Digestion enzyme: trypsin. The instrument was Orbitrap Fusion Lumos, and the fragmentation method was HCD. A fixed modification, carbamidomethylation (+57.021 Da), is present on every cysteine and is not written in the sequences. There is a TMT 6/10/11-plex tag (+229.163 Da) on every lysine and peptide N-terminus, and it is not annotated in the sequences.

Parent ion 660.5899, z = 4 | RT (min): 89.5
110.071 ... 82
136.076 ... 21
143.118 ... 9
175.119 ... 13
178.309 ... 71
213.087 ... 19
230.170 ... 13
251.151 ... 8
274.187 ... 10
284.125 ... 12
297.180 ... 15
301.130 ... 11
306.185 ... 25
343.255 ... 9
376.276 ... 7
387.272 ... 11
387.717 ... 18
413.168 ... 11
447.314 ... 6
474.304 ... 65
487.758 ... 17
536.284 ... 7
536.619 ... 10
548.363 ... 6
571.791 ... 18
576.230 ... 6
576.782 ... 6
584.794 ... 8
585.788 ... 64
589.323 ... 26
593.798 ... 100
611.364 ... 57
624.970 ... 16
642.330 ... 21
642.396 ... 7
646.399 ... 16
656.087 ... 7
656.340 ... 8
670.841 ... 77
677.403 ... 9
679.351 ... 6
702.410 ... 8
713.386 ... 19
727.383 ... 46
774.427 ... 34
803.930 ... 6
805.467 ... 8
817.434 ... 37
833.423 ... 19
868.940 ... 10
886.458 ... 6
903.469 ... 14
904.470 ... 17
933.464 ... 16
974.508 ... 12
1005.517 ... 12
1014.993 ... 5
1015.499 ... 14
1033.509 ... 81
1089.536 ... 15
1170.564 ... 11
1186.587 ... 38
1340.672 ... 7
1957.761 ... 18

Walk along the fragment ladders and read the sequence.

For the precursor at m/z 660.5899 in charge state 4+, the neutral mass is 2638.330 Da.

Take water plus a proton (19.018) as the start and read the y series from the C-terminus:
y1 175.119: +156.101 = R
y2 274.187: +99.068 = V
y3 387.272: +113.085 = L/I
y4 474.304: +87.032 = S
y5 611.364: +137.060 = H
y6 774.427: +163.063 = Y
y7 903.469: +129.042 = E
y8 974.508: +71.039 = A
y9 1089.536: +115.028 = D
y10 1186.587: +97.051 = P
Delta mass, final y ion to intact peptide (MH+): 1452.75 = a stretch that the mass alone does not identify

b series, reading in from the N-terminus, initial value a proton (1.007):
b1 343.255: +342.248 = L/I with the terminal +229.16
b3 589.323: +246.068 = possibly D + M
b4 702.410: +113.087 = L/I
b5 817.434: +115.024 = D
b6 904.470: +87.036 = S
b7 1033.509: +129.039 = E
b8 1170.564: +137.055 = H
b10 1340.672: +170.108 = possibly A + V, or G + L/I

Given the precursor mass, the b ion at 1340.672 and the y ion at 1186.587 break bonds that are 113.09 apart: L/I

Putting the steps together: L[246.068]LDSEH[170.108]LPDAEYHSLVR. This is not a full sequence. Any L could be I.

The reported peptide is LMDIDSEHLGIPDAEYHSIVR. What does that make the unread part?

MD accounts for the 246.068 gap (calc. 246.067).
LG accounts for the 170.108 gap (calc. 170.106).
Calculated mass 2638.326 Da; observed 2638.330 Da.

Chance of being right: 0.99
Fragment annotation: y(1)+ at 175.119, y(2)+ at 274.187, y(3)+ at 387.272, y(4)+ at 474.304, y(5)+ at 611.364, y(5)++ at 306.185, y(6)+ at 774.427, y(6)++ at 387.717, y(7)+ at 903.469, y(8)+ at 974.508, y(8)++ at 487.758, y(9)+ at 1089.536, y(10)+ at 1186.587, y(10)++ at 593.798, y(14)+++ at 536.284, b(1)+ at 343.255, b(3)+ at 589.323, b(4)+ at 702.410, b(5)+ at 817.434, b(6)+ at 904.470, b(7)+ at 1033.509, b(8)+ at 1170.564, b(8)++ at 585.788, b(9)++ at 642.330, b(10)+ at 1340.672, b(10)++ at 670.841, b(11)++ at 727.383, b(13)++ at 833.423, b(14)++ at 868.940, b(15)++ at 933.464, b(16)++ at 1014.993, y(5)-H2O++ at 297.180, y(10)-H2O++ at 584.794, b(6)-H2O+ at 886.458, b(7)-H2O+ at 1015.499, b(8)-H2O++ at 576.782, a(7)+ at 1005.517, precursor-H2O++++ at 656.087, precursor-NH3++++ at 656.340, int PD at 213.087, int HL at 251.151, int PDA at 284.125, int YH at 301.130, int PDAE at 413.168, int PDAEY at 576.230, imm. H at 110.071, imm. Y at 136.076, whole tag at 230.170, y(14)+++ isotope at 536.619